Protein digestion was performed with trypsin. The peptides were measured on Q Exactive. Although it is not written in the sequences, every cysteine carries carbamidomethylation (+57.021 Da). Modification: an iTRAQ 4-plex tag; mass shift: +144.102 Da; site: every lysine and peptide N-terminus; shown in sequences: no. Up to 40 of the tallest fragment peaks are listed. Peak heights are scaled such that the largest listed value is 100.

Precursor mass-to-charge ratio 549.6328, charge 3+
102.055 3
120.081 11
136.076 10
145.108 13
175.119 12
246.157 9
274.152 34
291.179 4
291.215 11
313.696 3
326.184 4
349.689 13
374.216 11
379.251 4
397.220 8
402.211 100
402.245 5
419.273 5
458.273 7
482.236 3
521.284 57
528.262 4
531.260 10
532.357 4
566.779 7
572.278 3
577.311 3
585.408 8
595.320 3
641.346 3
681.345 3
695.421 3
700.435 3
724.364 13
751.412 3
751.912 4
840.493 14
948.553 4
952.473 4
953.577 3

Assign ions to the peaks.
145.108 -> intact tag, 724.364 -> b5, 291.215 -> y1, 136.076 -> Imm-Y, 402.245 -> y2-NH3, 419.273 -> y2, 532.357 -> y3, 952.473 -> b7, 482.236 -> b3, 695.421 -> y4, 577.311 -> b4-H2O, 595.320 -> b4, 102.055 -> Imm-E

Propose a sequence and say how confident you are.
1. YSSLEVEYLQK (0.99)

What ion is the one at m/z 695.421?
Identity of m/z 695.421: y4 - the last 4 residues (YLQK), charge 1+.

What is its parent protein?
Nuclear pore complex protein Nup133 (Nup133, Q8R0G9), residues 831 to 841.

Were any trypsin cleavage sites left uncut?
No, none.